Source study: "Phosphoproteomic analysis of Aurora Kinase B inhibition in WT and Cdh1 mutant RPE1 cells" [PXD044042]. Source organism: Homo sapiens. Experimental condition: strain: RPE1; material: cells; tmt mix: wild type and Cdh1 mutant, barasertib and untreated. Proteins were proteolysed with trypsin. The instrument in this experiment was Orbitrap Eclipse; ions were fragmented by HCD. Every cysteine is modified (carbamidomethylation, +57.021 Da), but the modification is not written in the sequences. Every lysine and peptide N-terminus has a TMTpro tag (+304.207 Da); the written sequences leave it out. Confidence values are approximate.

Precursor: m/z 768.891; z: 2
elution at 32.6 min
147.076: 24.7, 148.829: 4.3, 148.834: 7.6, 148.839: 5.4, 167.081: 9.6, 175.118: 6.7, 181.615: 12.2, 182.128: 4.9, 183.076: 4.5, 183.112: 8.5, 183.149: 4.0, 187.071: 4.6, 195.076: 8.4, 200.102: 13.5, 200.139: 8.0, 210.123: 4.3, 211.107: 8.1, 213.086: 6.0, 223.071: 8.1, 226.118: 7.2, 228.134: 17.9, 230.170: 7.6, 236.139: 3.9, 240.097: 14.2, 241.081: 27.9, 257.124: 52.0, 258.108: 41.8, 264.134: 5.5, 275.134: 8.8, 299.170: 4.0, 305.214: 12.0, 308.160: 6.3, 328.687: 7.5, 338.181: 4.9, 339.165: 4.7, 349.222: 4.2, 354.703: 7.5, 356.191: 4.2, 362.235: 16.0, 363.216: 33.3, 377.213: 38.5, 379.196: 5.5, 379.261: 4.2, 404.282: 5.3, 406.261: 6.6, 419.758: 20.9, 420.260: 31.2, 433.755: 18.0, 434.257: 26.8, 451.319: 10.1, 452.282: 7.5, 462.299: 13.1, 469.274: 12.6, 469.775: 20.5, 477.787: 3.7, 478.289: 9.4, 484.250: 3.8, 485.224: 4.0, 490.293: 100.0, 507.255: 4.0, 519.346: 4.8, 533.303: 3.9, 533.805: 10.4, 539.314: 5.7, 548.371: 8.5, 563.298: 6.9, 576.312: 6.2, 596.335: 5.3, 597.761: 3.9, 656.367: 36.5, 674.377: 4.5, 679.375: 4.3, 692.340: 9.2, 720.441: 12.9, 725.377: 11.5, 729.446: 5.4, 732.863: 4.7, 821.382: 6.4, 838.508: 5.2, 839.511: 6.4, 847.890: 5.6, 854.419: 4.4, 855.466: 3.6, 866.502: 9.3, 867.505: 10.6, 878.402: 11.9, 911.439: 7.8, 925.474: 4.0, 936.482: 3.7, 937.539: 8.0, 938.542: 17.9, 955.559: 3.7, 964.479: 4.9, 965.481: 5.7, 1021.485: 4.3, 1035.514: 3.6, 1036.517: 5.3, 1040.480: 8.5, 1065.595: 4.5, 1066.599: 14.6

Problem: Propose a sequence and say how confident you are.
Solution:
  GQPS[+79.9663]PLAQVQQ - 99%

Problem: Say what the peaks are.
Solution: y1 = 147.076, y2-H2O = 257.124, y2-NH3 = 258.108, y2 = 275.134, int(AQV) = 299.170, tag ion = 305.214, y3-H2O = 356.191, b1 = 362.235, a2 = 462.299, y4-H2O = 484.250, b2 = 490.293, b4-H3PO4 = 656.367, b6-H3PO4 = 866.502, a6 = 936.482, b7-H3PO4 = 937.539, b6 = 964.479, b6 iso1 = 965.481, b7 = 1035.514, b8-H3PO4 = 1065.595

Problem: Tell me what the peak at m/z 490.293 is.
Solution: m/z 490.293 represents b2, namely the first 2 residues (GQ), charge 1+.

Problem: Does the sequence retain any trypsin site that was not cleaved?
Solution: No.